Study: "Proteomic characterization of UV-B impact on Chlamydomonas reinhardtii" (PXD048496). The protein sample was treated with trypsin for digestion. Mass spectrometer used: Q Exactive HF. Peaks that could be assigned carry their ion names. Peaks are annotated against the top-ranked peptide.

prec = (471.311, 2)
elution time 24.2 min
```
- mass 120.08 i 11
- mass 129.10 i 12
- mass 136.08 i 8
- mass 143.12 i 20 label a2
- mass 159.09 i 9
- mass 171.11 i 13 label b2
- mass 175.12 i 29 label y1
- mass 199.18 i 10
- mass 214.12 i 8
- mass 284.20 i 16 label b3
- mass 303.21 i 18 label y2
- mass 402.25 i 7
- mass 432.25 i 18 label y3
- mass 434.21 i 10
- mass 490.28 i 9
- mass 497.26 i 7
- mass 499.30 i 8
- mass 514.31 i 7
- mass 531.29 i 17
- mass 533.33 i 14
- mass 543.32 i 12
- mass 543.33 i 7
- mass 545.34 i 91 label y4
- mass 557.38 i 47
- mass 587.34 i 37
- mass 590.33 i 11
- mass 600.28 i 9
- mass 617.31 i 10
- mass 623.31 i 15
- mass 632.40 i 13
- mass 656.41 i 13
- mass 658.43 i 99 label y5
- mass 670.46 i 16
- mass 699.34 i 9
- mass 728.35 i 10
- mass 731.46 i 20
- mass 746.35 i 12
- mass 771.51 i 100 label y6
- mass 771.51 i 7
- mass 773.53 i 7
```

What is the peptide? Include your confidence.
1. GILLLEKR 99%

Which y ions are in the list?
y1, y2, y3, y4, y5 and y6.